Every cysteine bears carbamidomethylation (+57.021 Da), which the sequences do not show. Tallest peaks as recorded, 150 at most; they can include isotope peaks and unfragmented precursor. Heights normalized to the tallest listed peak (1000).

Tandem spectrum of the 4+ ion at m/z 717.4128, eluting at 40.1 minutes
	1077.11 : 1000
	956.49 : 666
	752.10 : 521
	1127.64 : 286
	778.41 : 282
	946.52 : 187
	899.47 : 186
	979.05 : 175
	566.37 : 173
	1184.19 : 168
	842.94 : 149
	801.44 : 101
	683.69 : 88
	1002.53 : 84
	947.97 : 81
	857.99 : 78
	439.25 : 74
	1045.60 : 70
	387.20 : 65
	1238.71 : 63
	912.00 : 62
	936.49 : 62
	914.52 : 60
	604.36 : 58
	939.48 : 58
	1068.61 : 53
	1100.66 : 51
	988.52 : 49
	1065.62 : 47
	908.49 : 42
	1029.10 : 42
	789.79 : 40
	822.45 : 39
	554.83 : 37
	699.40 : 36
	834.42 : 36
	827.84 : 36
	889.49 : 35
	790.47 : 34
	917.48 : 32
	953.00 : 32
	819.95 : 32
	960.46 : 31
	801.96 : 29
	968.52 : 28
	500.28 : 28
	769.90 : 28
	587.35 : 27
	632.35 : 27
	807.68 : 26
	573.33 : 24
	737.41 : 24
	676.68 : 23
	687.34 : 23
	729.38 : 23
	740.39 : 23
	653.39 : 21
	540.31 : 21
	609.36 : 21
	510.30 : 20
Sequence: GTVEIITPVELIKQGDKVGSSEAALLAK
Conf.: fairly confident
Mods: none; Calculated mass: 2865.6063 Da; Mass error: +5.5 ppm; Backbone bonds with an ion: 12 of 27; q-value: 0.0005; Observed mass: 2865.622 Da; Residues whose order the peaks leave open: G1-I5, P8-V9, Q14-D16, S20-K28
What each peak is:
439.25 → int(PVEL)
500.28 → b5+
587.35 → y12++
737.41 → y15++
752.10 → y22+++
789.79 → y23+++
801.44 → y16++
857.99 → y17++
889.49 → y9+
914.52 → y18++
946.52 → y10+
979.05 → y19++
1045.60 → y11+
1068.61 → y21-NH3++
1077.11 → y21++
1127.64 → y22++
1184.19 → y23++

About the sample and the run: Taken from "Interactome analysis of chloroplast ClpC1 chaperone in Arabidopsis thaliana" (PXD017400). The sample was sourced from Arabidopsis thaliana. Strep-Tactin XT affinity purification, SDS-PAGE, 6 gel slices per lane, in-gel trypsin digestion, nanoLC C18 100 min gradient, Q Exactive data-dependent MS/MS. The sample: material: rosette leaf, StrepTactin affinity eluate. Digestion: trypsin. Instrument used: Q Exactive.